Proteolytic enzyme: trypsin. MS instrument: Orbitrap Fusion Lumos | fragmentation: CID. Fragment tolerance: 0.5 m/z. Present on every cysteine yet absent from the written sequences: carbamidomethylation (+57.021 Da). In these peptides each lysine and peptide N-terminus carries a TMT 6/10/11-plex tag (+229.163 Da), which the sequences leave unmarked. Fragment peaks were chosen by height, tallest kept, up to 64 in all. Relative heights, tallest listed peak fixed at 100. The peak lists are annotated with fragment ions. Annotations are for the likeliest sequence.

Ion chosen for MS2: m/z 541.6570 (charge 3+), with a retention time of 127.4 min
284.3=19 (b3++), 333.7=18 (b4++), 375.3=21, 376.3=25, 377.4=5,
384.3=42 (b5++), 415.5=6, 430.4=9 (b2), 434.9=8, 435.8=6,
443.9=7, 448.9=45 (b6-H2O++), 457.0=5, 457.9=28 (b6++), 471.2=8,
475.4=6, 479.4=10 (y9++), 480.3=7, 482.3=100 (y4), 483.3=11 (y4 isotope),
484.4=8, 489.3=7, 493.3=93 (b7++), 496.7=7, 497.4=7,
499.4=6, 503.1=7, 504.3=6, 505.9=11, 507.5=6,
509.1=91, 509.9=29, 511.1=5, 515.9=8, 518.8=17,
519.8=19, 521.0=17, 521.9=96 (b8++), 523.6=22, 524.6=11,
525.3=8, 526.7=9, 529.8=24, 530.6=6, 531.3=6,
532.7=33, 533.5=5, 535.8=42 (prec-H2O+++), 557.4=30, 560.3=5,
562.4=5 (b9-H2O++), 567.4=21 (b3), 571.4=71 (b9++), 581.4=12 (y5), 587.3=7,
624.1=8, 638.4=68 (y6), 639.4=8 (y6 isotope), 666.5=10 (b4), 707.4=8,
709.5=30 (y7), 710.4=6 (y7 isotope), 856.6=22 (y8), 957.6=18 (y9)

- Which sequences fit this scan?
  TVHVTFAGVPIPR 99%

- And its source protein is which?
  Filamin-A (FLNA, P21333), residues 455 to 467.

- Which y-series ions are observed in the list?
  y4, y5, y6, y7, y8 and y9.